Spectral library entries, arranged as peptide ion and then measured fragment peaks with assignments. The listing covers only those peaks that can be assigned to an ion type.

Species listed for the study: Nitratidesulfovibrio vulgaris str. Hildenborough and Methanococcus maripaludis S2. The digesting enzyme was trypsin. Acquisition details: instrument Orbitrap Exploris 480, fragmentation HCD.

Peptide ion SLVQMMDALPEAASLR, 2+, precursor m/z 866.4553
101.071 , 10 = imm. Q; 102.056 , 11 = imm. E; 104.053 , 15 = imm. M; 173.129 , 26 = a2; 175.120 , 22 = y1; 201.124 , 44 = b2; 300.194 , 12 = b3; 428.255 , 13 = b4;
517.314 , 9 = y5; 559.295 , 9 = b5; 743.409 , 100 = y7; 856.496 , 25 = y8; 927.529 , 32 = y9; 1042.558 , 41 = y10; 1173.601 , 42 = y11; 1304.639 , 32 = y12;
1432.708 , 9 = y13; 1433.700 , 9 = y13 M+1
Confidence: probable, 90%